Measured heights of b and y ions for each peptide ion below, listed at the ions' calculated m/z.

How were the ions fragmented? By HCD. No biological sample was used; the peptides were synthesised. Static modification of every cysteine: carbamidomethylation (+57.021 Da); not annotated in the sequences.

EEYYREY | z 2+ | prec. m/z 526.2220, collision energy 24
182.08 <0.330>(y1)  259.09 <0.280>(b2)  311.12 <0.050>(y2)  315.65 <0.020>(y4^2)  397.18 <0.690>(y5^2)  422.16 <0.030>(b3)  467.22 <1.000>(y3)  630.29 <0.980>(y4)
793.35 <0.840>(y5)  870.36 <0.030>(b6)  922.39 <0.040>(y6)

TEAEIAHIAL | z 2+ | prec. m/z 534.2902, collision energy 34
132.10 <0.110>(y1)  203.14 <0.100>(y2)  231.10 <1.000>(b2)  302.13 <0.170>(b3)  316.22 <0.020>(y3)  376.68 <0.070>(b7^2)  431.18 <0.070>(b4)  433.22 <0.060>(b8^2)
453.28 <0.220>(y4)  524.32 <0.150>(y5)  544.26 <0.010>(b5)  615.30 <0.030>(b6)  637.40 <0.110>(y6)  752.36 <0.080>(b7)  766.45 <0.080>(y7)  837.48 <0.270>(y8)
865.44 <0.020>(b8)  936.48 <0.020>(b9)  966.53 <0.020>(y9)

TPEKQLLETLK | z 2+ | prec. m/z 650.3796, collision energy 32
147.11 <0.430>(y1)  199.11 <0.310>(b2)  260.20 <0.220>(y2)  328.15 <0.180>(b3)  361.24 <0.290>(y3)  405.74 <0.020>(b7^2)  456.25 <0.140>(b4)  470.26 <0.060>(b8^2)
486.81 <0.170>(y8^2)  490.29 <0.210>(y4)  520.78 <0.080>(b9^2)  551.33 <0.130>(y9^2)  577.33 <0.020>(b10^2)  584.30 <0.100>(b5)  599.86 <1.000>(y10^2)  603.37 <0.220>(y5)
697.39 <0.100>(b6)  716.46 <0.280>(y6)  810.47 <0.090>(b7)  844.51 <0.370>(y7)  939.51 <0.110>(b8)  972.61 <0.330>(y8)  1040.56 <0.110>(b9)  1101.65 <0.220>(y9)
1153.65 <0.050>(b10)  1198.70 <0.030>(y10)

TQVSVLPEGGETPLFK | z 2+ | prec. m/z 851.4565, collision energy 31
230.11 <0.510>(b2)  294.18 <0.030>(y2)  329.18 <0.180>(b3)  416.21 <0.070>(b4)  504.32 <0.230>(y4)  515.28 <0.040>(b5)  605.37 <0.080>(y5)  628.37 <0.060>(b6)
848.45 <0.050>(y8)  977.49 <0.050>(y9)  1074.55 <1.000>(y10)  1187.63 <0.330>(y11)  1286.70 <0.060>(y12)  1373.73 <0.170>(y13)  1472.80 <0.090>(y14)

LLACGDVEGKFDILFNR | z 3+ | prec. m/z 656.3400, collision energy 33
175.12 <0.120>(y1)  227.18 <0.560>(b2)  289.16 <0.070>(y2)  298.21 <0.090>(b3)  436.23 <0.180>(y3)  549.31 <0.200>(y4)  555.31 <0.100>(y9^2)  619.83 <0.050>(y10^2)
662.40 <0.260>(y5)  669.36 <0.200>(y11^2)  726.88 <0.080>(y12^2)  755.39 <0.370>(y13^2)  777.43 <0.260>(y6)  835.40 <0.490>(y14^2)  870.92 <1.000>(y15^2)  924.49 <0.420>(y7)
927.46 <0.160>(y16^2)  1052.59 <0.080>(y8)  1109.61 <0.370>(y9)  1238.65 <0.280>(y10)  1305.61 <0.020>(b12)  1337.72 <0.040>(y11)  1452.75 <0.020>(y12)  1509.77 <0.030>(y13)

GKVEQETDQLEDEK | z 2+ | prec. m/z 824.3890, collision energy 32
147.11 <0.243>(y1)  186.12 <1.000>(b2)  276.16 <0.541>(y2)  285.19 <0.567>(b3)  391.18 <0.432>(y3)  414.23 <0.297>(b4)  520.22 <0.351>(y4)  542.29 <0.108>(b5)
633.31 <0.270>(y5)  671.34 <0.135>(b6)  761.37 <0.270>(y6)  772.38 <0.054>(b7)  795.88 <0.108>(y13^2)  876.39 <0.243>(y7)  887.41 <0.189>(b8)  977.44 <0.487>(y8)
1015.47 <0.135>(b9)  1106.48 <0.459>(y9)  1128.55 <0.135>(b10)  1234.54 <0.297>(y10)  1257.60 <0.081>(b11)  1363.59 <0.459>(y11)  1372.62 <0.162>(b12)  1462.65 <0.243>(y12)
1501.67 <0.054>(b13)

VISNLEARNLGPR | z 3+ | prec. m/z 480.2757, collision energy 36
175.12 <0.060>(y1)  213.16 <0.060>(b2)  272.17 <0.020>(y2)  329.19 <0.050>(y3)  392.23 <0.140>(y7^2)  442.28 <0.030>(y4)  456.75 <0.030>(y8^2)  513.30 <0.030>(y9^2)
556.32 <0.050>(y5)  570.32 <0.070>(y10^2)  613.83 <1.000>(y11^2)  670.38 <0.220>(y12^2)

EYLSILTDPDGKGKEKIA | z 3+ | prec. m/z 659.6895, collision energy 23
203.14 <0.021>(y2)  293.11 <0.232>(b2)  406.20 <0.095>(b3)  415.76 <0.032>(y8^2)  493.23 <0.042>(b4)  521.80 <0.221>(y10^2)  579.31 <0.116>(y11^2)  606.31 <0.032>(b5)
629.84 <0.474>(y12^2)  686.38 <1.000>(y13^2)  742.92 <0.337>(y14^2)  786.44 <0.748>(y15^2)  842.98 <0.432>(y16^2)  924.51 <0.011>(y17^2)  935.47 <0.011>(b8)  1042.59 <0.021>(y10)

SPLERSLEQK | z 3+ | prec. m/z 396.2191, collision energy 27
147.11 <0.082>(y1)  185.09 <0.096>(b2)  275.17 <0.082>(y2)  292.16 <0.014>(b5^2)  380.72 <0.041>(y6^2)  445.24 <0.288>(y7^2)  501.78 <1.000>(y8^2)  550.31 <0.466>(y9^2)
604.33 <0.014>(y5)  912.48 <0.014>(b8)

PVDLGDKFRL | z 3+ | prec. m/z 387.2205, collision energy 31
132.10 <0.020>(y1)  197.13 <0.110>(b2)  282.19 <0.080>(y4^2)  288.20 <0.150>(y2)  312.16 <0.370>(b3)  339.70 <0.070>(y5^2)  368.21 <0.440>(y6^2)  424.75 <0.440>(y7^2)
435.27 <0.640>(y3)  482.26 <0.390>(b5)  531.80 <0.150>(y9^2)  563.37 <0.470>(y4)  678.39 <0.190>(y5)  735.41 <1.000>(y6)  848.50 <0.260>(y7)  963.53 <0.220>(y8)

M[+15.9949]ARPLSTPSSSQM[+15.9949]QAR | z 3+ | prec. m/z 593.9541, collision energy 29
175.12 <0.070>(y1)  246.16 <0.070>(y2)  261.13 <0.020>(y4^2)  293.16 <0.030>(b5^2)  325.16 <0.030>(y5^2)  336.68 <0.030>(b6^2)  368.67 <0.050>(y6^2)  374.21 <0.080>(y3)
375.18 <0.050>(b3)  387.20 <0.050>(b7^2)  412.19 <0.050>(y7^2)  455.71 <0.020>(y8^2)  472.23 <0.140>(b4)  479.24 <0.030>(b9^2)  504.23 <0.860>(y9^2)  521.25 <0.190>(y4)
522.76 <0.020>(b10^2)  554.76 <0.050>(y10^2)  566.28 <0.010>(b11^2)  585.32 <0.220>(b5)  649.31 <0.170>(y5)  672.35 <0.300>(b6)  703.82 <0.010>(b13^2)  736.34 <0.210>(y6)
773.40 <1.000>(b7)  823.37 <0.300>(y7)  910.40 <0.270>(y8)  957.48 <0.070>(b9)  1007.46 <0.260>(y9)  1044.51 <0.030>(b10)

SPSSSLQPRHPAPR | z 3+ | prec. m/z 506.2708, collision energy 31
175.12 <0.030>(y1)  185.09 <0.150>(b2)  220.63 <0.010>(y4^2)  272.12 <0.020>(b3)  359.16 <0.030>(b4)  415.74 <0.030>(y7^2)  440.26 <0.030>(y4)  479.77 <0.040>(y8^2)
536.31 <0.070>(y9^2)  577.32 <0.010>(y5)  579.83 <0.160>(y10^2)  623.34 <0.370>(y11^2)  666.86 <1.000>(y12^2)  671.85 <0.040>(b13^2)  715.39 <0.070>(y13^2)